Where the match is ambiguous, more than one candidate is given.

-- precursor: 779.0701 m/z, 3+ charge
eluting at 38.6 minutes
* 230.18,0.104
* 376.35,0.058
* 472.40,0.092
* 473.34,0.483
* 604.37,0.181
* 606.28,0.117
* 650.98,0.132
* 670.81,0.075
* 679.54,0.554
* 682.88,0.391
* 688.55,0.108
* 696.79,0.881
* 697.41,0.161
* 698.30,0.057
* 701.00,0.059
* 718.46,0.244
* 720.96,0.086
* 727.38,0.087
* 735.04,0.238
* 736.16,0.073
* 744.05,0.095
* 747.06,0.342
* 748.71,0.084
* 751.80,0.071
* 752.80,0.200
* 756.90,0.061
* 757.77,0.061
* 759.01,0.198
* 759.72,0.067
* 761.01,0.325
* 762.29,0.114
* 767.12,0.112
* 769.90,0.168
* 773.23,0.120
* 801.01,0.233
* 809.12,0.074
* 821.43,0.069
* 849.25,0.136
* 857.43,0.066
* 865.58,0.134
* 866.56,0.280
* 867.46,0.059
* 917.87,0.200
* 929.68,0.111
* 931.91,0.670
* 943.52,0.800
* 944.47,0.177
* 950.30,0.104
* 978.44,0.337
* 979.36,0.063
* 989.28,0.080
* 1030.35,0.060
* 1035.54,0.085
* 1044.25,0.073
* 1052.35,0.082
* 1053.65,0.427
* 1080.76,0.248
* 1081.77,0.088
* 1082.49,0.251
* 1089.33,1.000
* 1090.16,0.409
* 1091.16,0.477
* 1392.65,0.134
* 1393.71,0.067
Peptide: [TMT6plex]-SC[Carbamidomethyl]EENEGK[TMT6plex]PQNMPK[TMT6plex] 99%
Chemical formula: C89[13C]12H166N23[15N]3O32S2
Calculated monoisotopic mass: 2334.1917 Da
Matched intensity: 47%
Cleavages seen: 9 of 13
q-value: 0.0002
Protein's organism: Homo sapiens
What each peak is:
y1	376.35
y6 2+	472.40
y2	473.34
y3	604.37
b3	606.28
y7 2+	650.98
y8 2+	679.54
b8 2+	696.79
y4	718.46
y9-H2O 2+	735.04
y9 2+	744.05
prec-H2O 3+	773.23
a5	821.43
b5	849.25
y11 2+	865.58
b11 2+	866.56
b12 2+	931.91
y6	943.52
y6 M+1	944.47
b6	978.44
b6 M+1	979.36
b7	1035.54
b8	1392.65
b8 M+1	1393.71

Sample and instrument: Species sampled: Homo sapiens. Sample conditions: fraction: 17. The digestion used trypsin. Instrument: Orbitrap Fusion Lumos (fragmentation by CID). Fragment m/z values are accurate only to about 0.5.